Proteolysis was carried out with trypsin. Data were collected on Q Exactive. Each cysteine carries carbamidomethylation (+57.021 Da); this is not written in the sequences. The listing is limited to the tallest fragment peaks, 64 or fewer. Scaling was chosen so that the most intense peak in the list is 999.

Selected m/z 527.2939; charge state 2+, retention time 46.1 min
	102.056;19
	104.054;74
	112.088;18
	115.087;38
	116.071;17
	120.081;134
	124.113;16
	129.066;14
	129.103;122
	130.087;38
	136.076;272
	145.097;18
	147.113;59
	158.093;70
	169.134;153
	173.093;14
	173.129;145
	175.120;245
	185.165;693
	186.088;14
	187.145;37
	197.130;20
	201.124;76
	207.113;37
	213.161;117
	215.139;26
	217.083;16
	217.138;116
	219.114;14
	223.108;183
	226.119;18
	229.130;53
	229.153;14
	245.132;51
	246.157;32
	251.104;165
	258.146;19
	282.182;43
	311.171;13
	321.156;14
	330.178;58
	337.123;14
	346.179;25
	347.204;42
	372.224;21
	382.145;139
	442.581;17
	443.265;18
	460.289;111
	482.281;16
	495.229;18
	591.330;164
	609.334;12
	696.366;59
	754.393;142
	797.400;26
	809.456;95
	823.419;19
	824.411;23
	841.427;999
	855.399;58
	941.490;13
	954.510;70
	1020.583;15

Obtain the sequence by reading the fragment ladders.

The neutral mass calculated from the precursor m/z 527.2939 and charge 2+ is 1052.573 Da.

With water plus a proton (19.018) as the starting point, the y ladder from the C-terminus reads:
y1 175.120: +156.102 = R
y2 246.157: +71.037 = A
y3 347.204: +101.047 = T
y4 460.289: +113.085 = L/I
y5 591.330: +131.041 = M
y6 754.393: +163.063 = Y
y7 841.427: +87.034 = S
y8 954.510: +113.083 = L/I
The gap from the last y ion to the whole peptide (MH+) is 99.07, which corresponds to V

The peptide that matches is VISYMLTAR, with a calculated mass of 1052.569 Da. The steps do not tell L from I, so the letters chosen there are not shown by the ladders.

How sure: 99%
Peaks accounted for: 841.427 y7, 185.165 a2, 136.076 Imm-Y, 175.120 y1, 223.108 SY-CO internal, 251.104 SY internal, 591.330 y5, 173.129 IS-CO internal, 754.393 y6, 382.145 SYM internal, 213.161 b2, 217.138 ML-CO internal, 460.289 y4, 201.124 IS internal, 104.054 Imm-M, 954.510 y8, 158.093 y1-NH3, 330.178 y3-NH3, 229.130 y2-NH3, 245.132 ML internal, 282.182 b3-H2O, 347.204 y3, 187.145 LT-CO internal, 246.157 y2, 215.139 LT internal, 346.179 MLT internal, 197.130 LT-H2O internal, 823.419 y7-H2O, 112.088 Imm-R-NH3, 145.097 TA-CO internal, 495.229 ISYM internal, 443.265 y4-NH3, 173.093 TA internal